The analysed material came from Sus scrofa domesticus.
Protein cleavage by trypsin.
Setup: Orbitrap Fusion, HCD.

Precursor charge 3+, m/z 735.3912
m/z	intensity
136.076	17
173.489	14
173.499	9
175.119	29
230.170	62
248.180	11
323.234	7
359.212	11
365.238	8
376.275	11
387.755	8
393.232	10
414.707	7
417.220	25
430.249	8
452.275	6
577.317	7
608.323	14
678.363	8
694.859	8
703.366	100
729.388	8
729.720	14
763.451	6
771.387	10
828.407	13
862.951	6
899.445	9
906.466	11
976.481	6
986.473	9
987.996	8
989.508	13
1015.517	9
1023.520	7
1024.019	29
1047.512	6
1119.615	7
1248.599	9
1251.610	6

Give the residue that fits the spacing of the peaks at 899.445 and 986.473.
A gap of 87.028 fits serine (S), residue mass 87.032.

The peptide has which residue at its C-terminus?
Arginine [R].

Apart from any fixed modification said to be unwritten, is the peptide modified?
Yes, report a TMT 6/10/11-plex tag on the N-terminus and a TMT 6/10/11-plex tag on K15.

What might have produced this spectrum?
1. [TMT6plex]-YSGAYGASVSEEELK[TMT6plex]R - 0.99

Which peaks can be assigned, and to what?
m/z 136.076: Imm-Y
m/z 175.119: y1
m/z 230.170: whole tag
m/z 323.234: y3^2
m/z 365.238: a1
m/z 387.755: y4^2
m/z 393.232: b1
m/z 452.275: y5^2
m/z 608.323: b4
m/z 729.388: precursor-H2O^3
m/z 729.720: precursor-NH3^3
m/z 771.387: b5
m/z 828.407: b6
m/z 862.951: y14^2
m/z 899.445: b7
m/z 906.466: y15^2
m/z 986.473: b8
m/z 1015.517: b15^2
m/z 1119.615: y7

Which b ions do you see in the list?
b1, b4, b5, b6, b7, b8 and b15.

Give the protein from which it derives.
Coiled-coil-helix-coiled-coil-helix domain containing 3 (CHCHD3, A0A8D1M9Z1), residues 49 to 64 (not unique: other genes encoding it, 11).